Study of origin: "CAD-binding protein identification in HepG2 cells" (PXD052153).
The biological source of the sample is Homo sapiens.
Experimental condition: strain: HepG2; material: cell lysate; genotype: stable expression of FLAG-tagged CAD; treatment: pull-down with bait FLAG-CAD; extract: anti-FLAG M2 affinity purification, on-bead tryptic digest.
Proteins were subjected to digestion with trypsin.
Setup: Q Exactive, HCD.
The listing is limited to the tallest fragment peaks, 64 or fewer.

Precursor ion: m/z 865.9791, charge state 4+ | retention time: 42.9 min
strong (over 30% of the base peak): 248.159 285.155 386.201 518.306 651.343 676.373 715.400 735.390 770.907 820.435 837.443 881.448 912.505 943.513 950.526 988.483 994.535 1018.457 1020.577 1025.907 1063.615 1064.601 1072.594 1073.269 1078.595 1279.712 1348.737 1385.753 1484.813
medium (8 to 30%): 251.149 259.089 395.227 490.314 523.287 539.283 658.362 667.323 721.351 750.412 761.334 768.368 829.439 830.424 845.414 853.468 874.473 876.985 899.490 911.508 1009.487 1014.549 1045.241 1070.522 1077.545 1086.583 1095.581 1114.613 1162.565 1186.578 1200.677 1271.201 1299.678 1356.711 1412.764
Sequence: NLGTPGLLHPQTSPLLHSLVGQHILSVQQFTK
Certainty: high
Modified residues: none | Molecular formula: C157H254N44O44 | Precursor error: -3.4 ppm | Share of listed intensity explained: 45% | From protein: Multifunctional protein CAD (CAD, P27708) | Protein positions: 1903-1934 | Protein's organism: Homo sapiens | Neutral mass: 3459.887 Da | Order taken from the database: N1-L2, P5-H9, P10-L16, H17-L19, G21-Q22, T31-K32
Marked peaks:
m/z 248.16: y2
m/z 251.15: LH internal
m/z 285.16: b3
m/z 386.20: b4
m/z 395.23: y3
m/z 518.31: PGLLH internal
m/z 523.29: y4
m/z 651.34: y5
m/z 750.41: y6
m/z 837.44: y7
m/z 853.47: y23^3+
m/z 911.51: y16^2+
m/z 950.53: y8
m/z 1025.91: y28^3+
m/z 1063.62: y9
m/z 1064.60: y19-NH3^2+
m/z 1078.60: y30^3+
m/z 1200.68: y10
m/z 1271.20: y23-NH3^2+
m/z 1279.71: y23^2+
m/z 1299.68: b13-NH3
m/z 1385.75: y12
m/z 1484.81: y13